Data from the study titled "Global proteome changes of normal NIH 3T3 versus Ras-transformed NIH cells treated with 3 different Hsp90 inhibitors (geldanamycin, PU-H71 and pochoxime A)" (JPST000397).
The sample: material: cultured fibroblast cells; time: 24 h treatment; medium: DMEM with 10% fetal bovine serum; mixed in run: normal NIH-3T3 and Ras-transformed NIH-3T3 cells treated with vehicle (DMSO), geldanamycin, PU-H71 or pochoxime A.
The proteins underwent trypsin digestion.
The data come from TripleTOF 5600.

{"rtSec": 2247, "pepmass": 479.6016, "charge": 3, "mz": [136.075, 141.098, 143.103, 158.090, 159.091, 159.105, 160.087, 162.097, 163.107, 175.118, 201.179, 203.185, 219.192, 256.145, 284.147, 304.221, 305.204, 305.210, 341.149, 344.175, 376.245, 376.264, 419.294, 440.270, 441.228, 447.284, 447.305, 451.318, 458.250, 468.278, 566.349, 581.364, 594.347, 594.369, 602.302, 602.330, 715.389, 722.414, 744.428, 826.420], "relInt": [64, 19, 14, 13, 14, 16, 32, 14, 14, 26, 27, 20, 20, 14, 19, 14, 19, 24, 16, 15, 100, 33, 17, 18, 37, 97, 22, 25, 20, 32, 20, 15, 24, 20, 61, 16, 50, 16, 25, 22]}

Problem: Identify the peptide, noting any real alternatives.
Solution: (itraq8)-AAFQLGSPWR - 0.99

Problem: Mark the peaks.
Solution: 175.118: y1 +R, 458.250: y3 +PW, 602.302: y5 +GS, 715.389: y6 +L, 376.245: b1 +(itraq8)-A, 447.284: b2 +A, 594.347: b3 +F, 722.414: b4 +Q, 158.090: y1-NH3, 344.175: y2-NH3, 441.228: y3-NH3, 826.420: y7-NH3, 419.294: a2, 159.091: imm(W), 305.210: whole tag

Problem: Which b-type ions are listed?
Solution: b1, b2, b3 and b4.